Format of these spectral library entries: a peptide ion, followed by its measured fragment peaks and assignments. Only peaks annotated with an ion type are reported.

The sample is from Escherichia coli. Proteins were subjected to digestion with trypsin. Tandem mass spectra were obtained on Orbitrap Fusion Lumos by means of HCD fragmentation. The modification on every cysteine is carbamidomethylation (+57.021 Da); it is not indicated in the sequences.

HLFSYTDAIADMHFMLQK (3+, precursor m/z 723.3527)
223.156   53% [a2],
251.151   99% [b2],
467.737   20% [y7 2+],
701.344   19% [y12-H2O 2+],
803.426   21% [y6],
825.375   23% [b14 2+],
864.391   29% [b7],
885.914   19% [y15 2+],
935.428   55% [b8],
959.450   68% [y16 2+],
959.951   100% [y16 2+ 13C],
1049.497   27% [y8],
1120.530   66% [y9]
Confidence: 99%

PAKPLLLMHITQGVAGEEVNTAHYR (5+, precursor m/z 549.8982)
338.183   6% [y2],
416.200   14% [y11 3+],
430.723   8% [y7 2+],
467.609   19% [b13 3+],
475.242   10% [y3],
486.240   8% [y8-H2O 2+],
495.245   12% [y8 2+],
501.304   9% [b9 2+],
524.311   6% [b15 3+],
546.279   5% [y4],
546.494   16% [p-NH3 5+],
546.693   10% [p-NH3 5+ 13C],
559.766   13% [y9 2+],
588.277   66% [y10 2+],
599.365   6% [b11-H2O 2+],
623.796   97% [y11 2+],
647.328   5% [y5],
672.401   5% [b12 2+],
692.398   5% [b13-NH3 2+],
700.910   100% [b13 2+],
701.842   8% [y13 2+],
750.444   39% [b14 2+],
761.371   20% [y6],
860.440   9% [y7]
Confidence: 99%